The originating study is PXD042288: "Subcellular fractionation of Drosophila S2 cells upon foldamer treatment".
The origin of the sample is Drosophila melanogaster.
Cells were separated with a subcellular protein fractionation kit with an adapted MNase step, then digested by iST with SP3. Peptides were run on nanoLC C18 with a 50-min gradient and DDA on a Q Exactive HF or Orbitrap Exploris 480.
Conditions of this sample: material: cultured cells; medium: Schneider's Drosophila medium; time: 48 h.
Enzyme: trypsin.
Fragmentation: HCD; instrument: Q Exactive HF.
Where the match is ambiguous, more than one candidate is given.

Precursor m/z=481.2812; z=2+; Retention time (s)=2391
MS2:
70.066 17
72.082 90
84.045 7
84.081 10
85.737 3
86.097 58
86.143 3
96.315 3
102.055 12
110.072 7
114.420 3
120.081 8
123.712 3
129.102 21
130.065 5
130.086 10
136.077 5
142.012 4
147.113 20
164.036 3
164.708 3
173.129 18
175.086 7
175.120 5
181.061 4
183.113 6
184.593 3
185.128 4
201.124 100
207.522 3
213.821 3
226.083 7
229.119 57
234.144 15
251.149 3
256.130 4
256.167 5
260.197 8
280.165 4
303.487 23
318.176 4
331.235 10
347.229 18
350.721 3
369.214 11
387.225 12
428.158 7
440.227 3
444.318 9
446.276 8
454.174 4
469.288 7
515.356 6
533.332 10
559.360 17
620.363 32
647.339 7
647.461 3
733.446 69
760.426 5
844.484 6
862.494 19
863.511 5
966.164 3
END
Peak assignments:
  147.11 y1 +K
  234.14 y2 +S
  347.23 y3 +I
  533.33 y5 +SV
  620.36 y6 +S
  733.45 y7 +L
  862.49 y8 +E
  229.12 b2 +VE
  129.10 y1-H2O
  130.09 y1-NH3
  844.48 y8-H2O
  201.12 a2
  387.23 LSSV internal
  72.08 imm V
  84.05 imm E-H2O
  84.08 imm K-NH3
  86.10 imm L/I
  102.06 imm E
Call: VELSSVISK (0.99)
Modified residues: none; Molecular formula: C42H76N10O15; Precursor error: -1.4 ppm; Intensity explained: 67%; Taxon: Drosophila melanogaster; Measured neutral mass: 960.548 Da